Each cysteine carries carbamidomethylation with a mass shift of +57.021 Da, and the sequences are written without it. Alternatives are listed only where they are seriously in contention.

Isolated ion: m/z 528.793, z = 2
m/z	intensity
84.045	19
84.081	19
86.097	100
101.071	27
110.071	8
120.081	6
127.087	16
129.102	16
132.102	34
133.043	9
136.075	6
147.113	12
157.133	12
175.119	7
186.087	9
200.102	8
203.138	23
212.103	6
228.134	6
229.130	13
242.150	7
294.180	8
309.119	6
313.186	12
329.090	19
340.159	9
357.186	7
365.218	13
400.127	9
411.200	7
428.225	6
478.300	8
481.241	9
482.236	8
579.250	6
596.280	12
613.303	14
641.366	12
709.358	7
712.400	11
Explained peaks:
mz,ion
132.102,y1 +I
203.138,y2 +A
229.130,b2 +GK[Carbamyl]
357.186,b3 +Q
428.225,b4 +A
613.303,b6 +AN
313.186,y3-H2O
212.103,b2-NH3
340.159,b3-NH3
411.200,b4-NH3
482.236,b5-NH3
596.280,b6-NH3
709.358,b7-NH3
186.087,internal AN
200.102,internal QA
228.134,internal NI
242.150,internal IQ
84.045,Imm-Q-NH3
86.097,Imm-L/I
101.071,Imm-Q
Top hit: GK[Carbamyl]QAANIQAI
Estimated probability: 55%
Alternative assignments: [Carbamyl]-GKQAANIQAI [35%]
Source protein: Cold shock-like protein CspA (BGV66_03565, A0A107QLG1); Protein positions: 58-67; Observed mass: 1055.571 Da

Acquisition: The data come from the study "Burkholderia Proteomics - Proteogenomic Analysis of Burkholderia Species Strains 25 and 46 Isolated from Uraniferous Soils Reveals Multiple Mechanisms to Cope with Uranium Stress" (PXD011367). Sample source (organism): Burkholderia sp. H5.7(2011). Two Burkholderia strains isolated from uranium-contaminated soil were grown in microcosms with or without uranyl nitrate to study how they cope with uranium stress. Cell proteomes from treated and untreated cultures at day 1, the time of maximum uranium depletion, were compared by label-free shotgun proteomics alongside genome sequencing. Protein digestion was performed with trypsin. Data were collected on Q Exactive.